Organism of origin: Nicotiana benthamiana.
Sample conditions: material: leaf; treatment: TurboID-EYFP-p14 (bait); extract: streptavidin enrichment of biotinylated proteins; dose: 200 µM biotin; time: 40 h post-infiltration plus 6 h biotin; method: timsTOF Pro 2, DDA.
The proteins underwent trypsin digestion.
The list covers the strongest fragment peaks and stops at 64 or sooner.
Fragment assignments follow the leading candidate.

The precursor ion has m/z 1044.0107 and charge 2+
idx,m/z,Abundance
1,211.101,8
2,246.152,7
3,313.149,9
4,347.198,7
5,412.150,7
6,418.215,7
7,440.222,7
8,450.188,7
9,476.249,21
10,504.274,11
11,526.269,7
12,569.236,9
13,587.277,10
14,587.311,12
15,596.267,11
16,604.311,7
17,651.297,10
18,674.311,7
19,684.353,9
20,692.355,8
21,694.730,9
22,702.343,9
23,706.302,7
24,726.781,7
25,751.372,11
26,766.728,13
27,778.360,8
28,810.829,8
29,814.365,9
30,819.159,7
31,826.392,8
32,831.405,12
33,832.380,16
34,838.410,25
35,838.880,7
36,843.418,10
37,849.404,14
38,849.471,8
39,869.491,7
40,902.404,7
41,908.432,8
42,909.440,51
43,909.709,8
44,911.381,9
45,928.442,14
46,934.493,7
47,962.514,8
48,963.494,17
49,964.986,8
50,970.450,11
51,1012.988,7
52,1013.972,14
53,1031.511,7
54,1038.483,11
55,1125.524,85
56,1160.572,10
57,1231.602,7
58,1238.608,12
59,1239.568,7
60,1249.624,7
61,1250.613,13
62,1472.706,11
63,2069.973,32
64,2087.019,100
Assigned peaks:
246.15 y2+
347.20 y3+
476.25 y4+
604.31 y5+
751.37 y6+
838.41 y7+
909.44 y8+
1038.48 y9+
1125.52 y10+
1238.61 y11+
1472.71 y13+
908.43 y16++
964.99 y17++
702.34 b7+
849.40 b8+
1249.62 b12+
587.28 y5-NH3+
831.41 b8-H2O+
832.38 b8-NH3+
1031.51 b10-H2O+
1160.57 b11-H2O+
1231.60 b12-H2O+
2087.02 precursor+
Proposed peptides:
#1 ASLNTQSFISEASFQETAR (confident, 99%)
PTMs: none | Molecular formula: C89H139N25O33 | Theoretical neutral mass: 2085.9967 Da | Precursor mass error: +4.9 ppm | Matched intensity: 54% | Backbone bonds with an ion: 14 of 18 | Order taken from the database: A1-S2, N4-Q6, A18-R19